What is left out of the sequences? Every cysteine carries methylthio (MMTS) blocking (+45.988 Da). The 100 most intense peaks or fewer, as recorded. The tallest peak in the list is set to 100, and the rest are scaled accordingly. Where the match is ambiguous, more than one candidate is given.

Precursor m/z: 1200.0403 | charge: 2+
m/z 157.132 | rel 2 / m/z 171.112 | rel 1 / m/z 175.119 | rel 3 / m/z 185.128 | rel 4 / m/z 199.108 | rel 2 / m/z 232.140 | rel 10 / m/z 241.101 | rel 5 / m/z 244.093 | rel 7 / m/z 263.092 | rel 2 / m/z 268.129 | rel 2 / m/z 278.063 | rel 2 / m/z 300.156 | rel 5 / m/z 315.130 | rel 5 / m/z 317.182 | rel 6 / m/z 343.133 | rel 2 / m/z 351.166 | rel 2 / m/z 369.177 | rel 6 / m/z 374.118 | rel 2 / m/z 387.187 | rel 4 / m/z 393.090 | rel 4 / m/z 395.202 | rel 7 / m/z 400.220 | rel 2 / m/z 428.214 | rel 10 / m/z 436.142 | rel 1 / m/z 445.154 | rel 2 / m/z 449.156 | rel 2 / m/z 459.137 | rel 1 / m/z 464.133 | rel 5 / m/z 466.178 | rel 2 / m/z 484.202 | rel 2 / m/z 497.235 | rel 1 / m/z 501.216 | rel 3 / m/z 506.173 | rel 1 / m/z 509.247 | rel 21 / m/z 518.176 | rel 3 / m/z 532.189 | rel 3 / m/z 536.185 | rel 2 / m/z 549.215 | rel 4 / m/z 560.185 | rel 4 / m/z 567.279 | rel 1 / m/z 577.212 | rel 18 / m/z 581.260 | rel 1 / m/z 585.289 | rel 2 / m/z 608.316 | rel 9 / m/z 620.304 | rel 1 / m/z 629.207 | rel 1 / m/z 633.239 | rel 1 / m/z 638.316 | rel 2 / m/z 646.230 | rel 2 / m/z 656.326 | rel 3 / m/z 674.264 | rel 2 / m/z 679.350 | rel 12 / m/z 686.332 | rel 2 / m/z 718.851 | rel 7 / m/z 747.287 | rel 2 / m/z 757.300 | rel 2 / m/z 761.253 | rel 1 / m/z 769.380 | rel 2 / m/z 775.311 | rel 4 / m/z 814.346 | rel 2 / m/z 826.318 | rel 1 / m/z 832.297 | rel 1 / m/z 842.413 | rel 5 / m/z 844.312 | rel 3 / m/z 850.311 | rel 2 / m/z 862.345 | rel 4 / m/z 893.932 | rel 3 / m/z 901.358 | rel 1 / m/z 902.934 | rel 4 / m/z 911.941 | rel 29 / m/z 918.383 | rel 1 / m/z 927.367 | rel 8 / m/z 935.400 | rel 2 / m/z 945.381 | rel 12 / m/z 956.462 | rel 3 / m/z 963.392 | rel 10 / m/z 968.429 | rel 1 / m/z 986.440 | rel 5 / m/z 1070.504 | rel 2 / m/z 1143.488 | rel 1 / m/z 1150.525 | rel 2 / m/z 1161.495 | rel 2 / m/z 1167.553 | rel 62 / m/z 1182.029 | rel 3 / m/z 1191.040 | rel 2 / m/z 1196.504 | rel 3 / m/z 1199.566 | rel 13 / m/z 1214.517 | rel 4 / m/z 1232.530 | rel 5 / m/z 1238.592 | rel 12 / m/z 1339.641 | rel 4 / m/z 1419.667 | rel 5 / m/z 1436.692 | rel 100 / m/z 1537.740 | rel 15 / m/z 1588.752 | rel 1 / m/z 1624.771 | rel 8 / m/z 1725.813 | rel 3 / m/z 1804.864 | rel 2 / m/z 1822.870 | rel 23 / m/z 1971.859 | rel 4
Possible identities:
1. LADQCPTSTPTAPNNYAVNYGR (99%)
Modifications: only the fixed ones; Error: -0.9 ppm; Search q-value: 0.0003; Protein: Venom allergen/ancylostoma secreted protein-like 9 (G4XWX8); Residues: 90-111; Taxon: Heligmosomoides polygyrus; Order not fixed by the main ion series: L1-A2
Marked peaks:
| m/z | ion |
|---|---|
| 157.132 | a2+ |
| 171.112 | int(AV) |
| 175.119 | y1+ |
| 185.128 | b2+ |
| 199.108 | int(PT) |
| 232.140 | y2+ |
| 244.093 | int(DQ) |
| 278.063 | int(QC) |
| 300.156 | b3+ |
| 315.130 | int(ADQ) |
| 387.187 | int(PTST) |
| 393.090 | int(DQC) |
| 395.202 | y3+ |
| 400.220 | a4+ |
| 428.214 | b4+ |
| 509.247 | y4+ |
| 549.215 | a5+ |
| 560.185 | b5-NH3+ |
| 577.212 | b5+ |
| 585.289 | int(PTSTPT) |
| 608.316 | y5+ |
| 674.264 | b6+ |
| 679.350 | y6+ |
| 718.851 | y13++ |
| 757.300 | b7-H2O+ |
| 769.380 | y14++ |
| 775.311 | b7+ |
| 842.413 | y7+ |
| 862.345 | b8+ |
| 902.934 | y17-H2O++ |
| 911.941 | y17++ |
| 935.400 | a9+ |
| 945.381 | b9-H2O+ |
| 956.462 | y8+ |
| 963.392 | b9+ |
| 986.440 | y18++ |
| 1070.504 | y9+ |
| 1150.525 | y10-NH3+ |
| 1161.495 | b11+ |
| 1167.553 | y10+ |
| 1191.040 | p-H2O++ |
| 1214.517 | b12-H2O+ |
| 1232.530 | b12+ |
| 1238.592 | y11+ |
| 1339.641 | y12+ |
| 1419.667 | y13-NH3+ |
| 1436.692 | y13+ |
| 1537.740 | y14+ |
| 1624.771 | y15+ |
| 1725.813 | y16+ |
| 1804.864 | y17-H2O+ |
| 1822.870 | y17+ |
| 1971.859 | y18+ |

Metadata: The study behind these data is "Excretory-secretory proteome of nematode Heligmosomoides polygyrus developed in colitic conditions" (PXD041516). Taxonomy: Heligmosomoides polygyrus bakeri. Conditions of this sample: material: excretory-secretory products; time: L4 stage (6 days post infection). The proteins underwent trypsin digestion. MS used: LTQ Orbitrap Elite.